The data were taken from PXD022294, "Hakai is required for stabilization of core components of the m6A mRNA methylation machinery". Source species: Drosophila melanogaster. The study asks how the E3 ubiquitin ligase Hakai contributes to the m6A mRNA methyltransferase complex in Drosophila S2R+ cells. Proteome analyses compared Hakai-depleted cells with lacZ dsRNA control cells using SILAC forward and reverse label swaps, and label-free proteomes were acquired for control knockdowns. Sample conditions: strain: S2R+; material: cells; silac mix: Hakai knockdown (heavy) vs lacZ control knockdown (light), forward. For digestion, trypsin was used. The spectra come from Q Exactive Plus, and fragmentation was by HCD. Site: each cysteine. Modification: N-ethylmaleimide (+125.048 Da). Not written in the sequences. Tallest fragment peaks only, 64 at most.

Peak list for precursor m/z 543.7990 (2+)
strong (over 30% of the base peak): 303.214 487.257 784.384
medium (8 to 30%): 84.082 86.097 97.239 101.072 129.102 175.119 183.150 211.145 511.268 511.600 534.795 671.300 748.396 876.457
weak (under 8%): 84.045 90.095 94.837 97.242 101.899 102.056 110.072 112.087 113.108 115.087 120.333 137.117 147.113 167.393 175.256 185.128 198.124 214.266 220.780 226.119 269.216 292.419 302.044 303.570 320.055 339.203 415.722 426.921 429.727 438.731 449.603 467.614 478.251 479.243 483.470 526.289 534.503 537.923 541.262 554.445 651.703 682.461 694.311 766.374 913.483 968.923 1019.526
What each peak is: y1 +R at 175.119 | y2 +K at 303.214 | y6 at 748.396 | y7 +Q at 876.457 | y7^2+ at 438.731 | y8^2+ +P at 487.257 | b2 +LP at 211.145 | b3 +Q at 339.203 | b5 +SD at 541.262 | b7 +KD at 784.384 | y7-18^2+ at 429.727 | y8-18^2+ at 478.251 | b7-18 at 766.374 | a2 at 183.150 | precursor-18^2+ at 534.795 | internal-PQ-28 at 198.124 | internal-PQ at 226.119 | internal-PQSDKD at 671.300 | immonium Q-17 at 84.045 | immonium K-17 at 84.082 | immonium L/I at 86.097 | immonium Q at 101.072 | immonium R-17 at 112.087
Plausible peptides: {"LPQSDKDKR": "95%"}
Monoisotopic mass: 1085.5829 Da
Error: +0.5 ppm
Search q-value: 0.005
Order not shown by the fragments: S4-D5, K6-D7